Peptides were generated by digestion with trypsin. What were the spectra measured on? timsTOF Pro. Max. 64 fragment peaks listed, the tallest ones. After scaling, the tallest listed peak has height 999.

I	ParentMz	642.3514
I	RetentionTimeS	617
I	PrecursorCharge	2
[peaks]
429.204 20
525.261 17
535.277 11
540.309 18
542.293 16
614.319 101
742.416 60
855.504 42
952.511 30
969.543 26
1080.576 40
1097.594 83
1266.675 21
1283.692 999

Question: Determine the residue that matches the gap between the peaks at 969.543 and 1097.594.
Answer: With a residue mass of 128.059, glutamine (Q) matches the gap of 128.051.

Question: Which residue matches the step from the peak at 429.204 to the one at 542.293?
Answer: gap=113.089; residue=leucine or isoleucine (L/I); residue mass=113.084

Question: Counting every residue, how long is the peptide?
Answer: Length: 11 residues.

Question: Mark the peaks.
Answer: 614.32 y5 | 742.42 y6 | 855.50 y7 | 969.54 y8 | 1097.59 y9 | 429.20 b4 | 542.29 b5 | 952.51 y8-NH3 | 1080.58 y9-NH3 | 540.31 y9-H2O²⁺ | 525.26 b5-NH3 | 1283.69 precursor

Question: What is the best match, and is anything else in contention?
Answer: {"SVQNIKPQVDR": "high, 99%"}

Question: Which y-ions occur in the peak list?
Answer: y5, y6, y7, y8 and y9.

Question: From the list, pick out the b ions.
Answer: b4 and b5.